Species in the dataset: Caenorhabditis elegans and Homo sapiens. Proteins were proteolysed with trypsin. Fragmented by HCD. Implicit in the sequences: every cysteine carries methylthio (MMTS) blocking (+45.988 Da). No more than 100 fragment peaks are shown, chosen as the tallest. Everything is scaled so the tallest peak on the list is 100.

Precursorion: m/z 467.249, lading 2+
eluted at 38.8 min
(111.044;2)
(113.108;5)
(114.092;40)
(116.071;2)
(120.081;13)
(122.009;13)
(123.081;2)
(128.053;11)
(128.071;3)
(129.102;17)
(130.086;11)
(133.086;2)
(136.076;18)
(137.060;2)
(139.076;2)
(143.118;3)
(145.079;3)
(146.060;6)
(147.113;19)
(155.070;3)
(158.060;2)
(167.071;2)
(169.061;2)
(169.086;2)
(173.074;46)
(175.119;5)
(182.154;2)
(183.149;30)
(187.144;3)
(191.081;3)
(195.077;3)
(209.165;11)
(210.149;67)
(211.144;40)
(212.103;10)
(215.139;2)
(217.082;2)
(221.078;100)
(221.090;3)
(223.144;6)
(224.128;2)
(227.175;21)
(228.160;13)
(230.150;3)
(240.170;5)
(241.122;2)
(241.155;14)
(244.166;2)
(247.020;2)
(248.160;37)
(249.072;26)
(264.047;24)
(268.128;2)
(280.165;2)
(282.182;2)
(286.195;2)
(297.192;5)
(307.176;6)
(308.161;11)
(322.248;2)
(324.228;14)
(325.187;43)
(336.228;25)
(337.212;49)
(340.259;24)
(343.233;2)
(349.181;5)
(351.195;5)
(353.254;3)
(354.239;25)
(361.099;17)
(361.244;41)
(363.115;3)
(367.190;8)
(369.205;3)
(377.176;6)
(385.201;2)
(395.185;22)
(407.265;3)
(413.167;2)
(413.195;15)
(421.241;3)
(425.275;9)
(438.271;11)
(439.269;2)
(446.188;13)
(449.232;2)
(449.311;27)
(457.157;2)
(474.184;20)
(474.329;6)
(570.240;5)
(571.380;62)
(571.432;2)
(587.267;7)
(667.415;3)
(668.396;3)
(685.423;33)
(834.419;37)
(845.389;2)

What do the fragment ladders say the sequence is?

Converting the precursor at m/z 467.249 (2+) to neutral mass gives 932.483 Da.

y ladder as read from the C-terminus, with water plus a proton (19.018) as the base:
y1 147.113: +128.095 = K
y2 248.160: +101.047 = T
y3 361.244: +113.084 = L/I
y4 474.329: +113.085 = L/I
y5 571.380: +97.051 = P
y6 685.423: +114.043 = N
y7 834.419: +148.996 = C(+45.99)
Gap from the last y ion to MH+: 99.07 = V

b ladder, read from the N-terminal end, beginning with a proton (1.007):
b2 249.072: +248.065 = a gap consistent with C(+45.99) + V, or M(+15.99) + T
b3 363.115: +114.043 = N

The peptide comes out as VCNPIITK, calculated mass 932.482 Da. These steps cannot tell L from I.

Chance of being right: 99%
Identified fragments: 129.10 [y1-H2O], 130.09 [y1-NH3], 147.11 [y1], 221.08 [a2], 230.15 [y2-H2O], 248.16 [y2], 249.07 [b2], 286.20 [y5^2], 324.23 [internal-PII], 325.19 [internal-NPI], 343.23 [y3-H2O], 361.10 [internal-CNP], 361.24 [y3], 363.12 [b3], 425.28 [internal-PIIT], 438.27 [internal-NPII], 474.18 [internal-CNPI], 474.33 [y4], 571.38 [y5], 667.42 [y6-H2O], 668.40 [y6-NH3], 685.42 [y6], 834.42 [y7]